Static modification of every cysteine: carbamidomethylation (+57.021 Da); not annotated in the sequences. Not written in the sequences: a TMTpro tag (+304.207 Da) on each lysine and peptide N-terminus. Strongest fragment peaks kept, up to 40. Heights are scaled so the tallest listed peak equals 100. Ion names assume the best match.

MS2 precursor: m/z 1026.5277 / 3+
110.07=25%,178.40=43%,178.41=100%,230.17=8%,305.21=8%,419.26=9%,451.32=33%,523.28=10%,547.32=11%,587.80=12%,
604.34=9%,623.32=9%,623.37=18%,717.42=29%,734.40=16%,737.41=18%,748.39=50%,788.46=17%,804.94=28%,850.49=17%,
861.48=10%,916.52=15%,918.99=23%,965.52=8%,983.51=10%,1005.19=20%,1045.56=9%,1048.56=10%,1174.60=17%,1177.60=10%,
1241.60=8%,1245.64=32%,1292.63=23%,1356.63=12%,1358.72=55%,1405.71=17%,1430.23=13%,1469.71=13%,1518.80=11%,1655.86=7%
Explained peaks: y1 (451.32); y3 (623.37); y4 (737.41); y5 (850.49); y6 (965.52); y8 (1241.60); y9 (1356.63); y10 (1469.71); b1 (419.26); b2 (547.32); b3 (604.34); b4 (717.42); b5 (788.46); b6 (916.52); b7 (1045.56); b8 (1174.60); b9 (1245.64); b10 (1358.72); b11(2+) (748.39); b12(2+) (804.94); b13(2+) (861.48); b14(2+) (918.99); b15(2+) (983.51); y7-CH4SO (1048.56); y8-CH4SO (1177.60); y9-CH4SO (1292.63); y10-CH4SO (1405.71); y11-CH4SO (1518.80); y12-CH4SO (1655.86); prec-CH4SO(3+) (1005.19); Imm-H (110.07); tag ion (305.21)
Putative IDs:
- NQGIAQEEALHLIDEM[Oxidation]DLNGDK (confident, 99%)
PTMs: oxidation on M16
Calculated mass: 3076.5632 Da
Error: -0.6 ppm
Cleavages seen: 20 of 21
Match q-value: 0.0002
Protein match: Reticulocalbin-2 (RCN2, Q14257)
Measured neutral mass: 3076.561 Da

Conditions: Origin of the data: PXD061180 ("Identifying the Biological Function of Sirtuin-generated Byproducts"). The sample comes from Homo sapiens. Recorded for this sample: strain: HCT116; material: cell lysate; extract: soluble fraction after 48-58 °C heat gradient; multiplexed treatments: water control, O-acetyl-ADP-ribose, ADP-ribose, nicotinamide, NAD, AMP (1 mM each). The sample was digested using trypsin. Instrument and fragmentation method: Orbitrap Fusion Lumos, HCD.